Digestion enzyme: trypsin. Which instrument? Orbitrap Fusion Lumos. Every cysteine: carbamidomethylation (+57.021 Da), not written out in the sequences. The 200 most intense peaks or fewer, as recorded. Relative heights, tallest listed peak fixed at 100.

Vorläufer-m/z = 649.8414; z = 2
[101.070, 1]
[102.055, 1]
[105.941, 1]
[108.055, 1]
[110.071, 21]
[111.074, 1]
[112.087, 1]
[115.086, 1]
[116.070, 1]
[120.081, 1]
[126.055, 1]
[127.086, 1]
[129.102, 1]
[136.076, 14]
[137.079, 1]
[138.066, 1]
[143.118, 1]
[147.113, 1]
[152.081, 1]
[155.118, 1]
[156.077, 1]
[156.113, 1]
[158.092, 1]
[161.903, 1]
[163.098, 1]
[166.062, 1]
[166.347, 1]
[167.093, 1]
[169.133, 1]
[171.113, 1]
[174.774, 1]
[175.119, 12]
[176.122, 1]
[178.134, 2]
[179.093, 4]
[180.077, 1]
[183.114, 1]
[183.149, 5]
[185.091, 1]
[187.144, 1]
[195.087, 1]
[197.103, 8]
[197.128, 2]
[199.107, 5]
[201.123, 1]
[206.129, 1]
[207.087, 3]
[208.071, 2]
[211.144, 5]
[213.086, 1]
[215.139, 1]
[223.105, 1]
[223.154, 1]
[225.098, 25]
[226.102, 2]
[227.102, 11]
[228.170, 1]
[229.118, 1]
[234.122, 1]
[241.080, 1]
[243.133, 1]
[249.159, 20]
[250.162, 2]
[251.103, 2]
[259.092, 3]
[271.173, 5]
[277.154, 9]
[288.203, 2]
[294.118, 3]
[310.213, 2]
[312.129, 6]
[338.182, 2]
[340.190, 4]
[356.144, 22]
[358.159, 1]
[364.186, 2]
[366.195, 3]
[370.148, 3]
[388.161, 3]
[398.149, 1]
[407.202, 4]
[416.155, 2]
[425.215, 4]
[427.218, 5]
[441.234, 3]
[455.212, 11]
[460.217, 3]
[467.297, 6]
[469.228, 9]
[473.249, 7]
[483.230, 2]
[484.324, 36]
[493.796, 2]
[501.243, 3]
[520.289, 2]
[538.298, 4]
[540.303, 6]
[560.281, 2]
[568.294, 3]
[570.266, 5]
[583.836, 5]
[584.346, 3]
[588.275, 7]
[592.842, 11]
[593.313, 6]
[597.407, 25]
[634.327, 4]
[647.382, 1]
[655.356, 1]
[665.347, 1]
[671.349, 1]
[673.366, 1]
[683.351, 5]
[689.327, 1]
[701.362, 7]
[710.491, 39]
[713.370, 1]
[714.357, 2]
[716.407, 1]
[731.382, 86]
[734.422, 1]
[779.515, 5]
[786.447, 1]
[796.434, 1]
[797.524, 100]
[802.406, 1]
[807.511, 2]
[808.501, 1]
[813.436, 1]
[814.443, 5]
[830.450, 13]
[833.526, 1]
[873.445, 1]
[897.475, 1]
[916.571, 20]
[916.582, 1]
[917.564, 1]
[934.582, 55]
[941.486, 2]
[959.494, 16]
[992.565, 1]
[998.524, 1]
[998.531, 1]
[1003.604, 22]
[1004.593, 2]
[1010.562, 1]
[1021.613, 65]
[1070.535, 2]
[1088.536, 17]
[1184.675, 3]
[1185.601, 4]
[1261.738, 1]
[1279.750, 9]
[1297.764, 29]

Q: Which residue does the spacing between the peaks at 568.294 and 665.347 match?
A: Subtraction gives 97.053, which matches the residue mass of proline (P) (97.053).

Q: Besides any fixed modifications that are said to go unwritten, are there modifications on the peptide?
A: Negative.

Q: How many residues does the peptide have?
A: 11 amino acid residues.

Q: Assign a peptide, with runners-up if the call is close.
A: LPEEVPSFQPR - near certain

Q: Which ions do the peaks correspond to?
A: 175.119: y1 +R; 634.327: y5; 731.382: y6 +P; 366.195: y6++; 830.450: y7 +V; 959.494: y8 +E; 1088.536: y9 +E; 211.144: b2 +LP; 340.190: b3 +E; 469.228: b4 +E; 568.294: b5 +V; 665.347: b6 +P; 158.092: y1-NH3; 713.370: y6-H2O; 714.357: y6-NH3; 941.486: y8-H2O; 1070.535: y9-H2O; 183.149: a2; 441.234: a4; 540.303: a5; 356.144: internal PEE; 358.159: internal EEV; 455.212: internal PEEV; 460.217: internal PSFQ; 101.070: immonium Q; 102.055: immonium E; 112.087: immonium R-NH3; 120.081: immonium F; 176.122: y1 13C

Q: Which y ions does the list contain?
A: y1, y5, y6, y7, y8 and y9.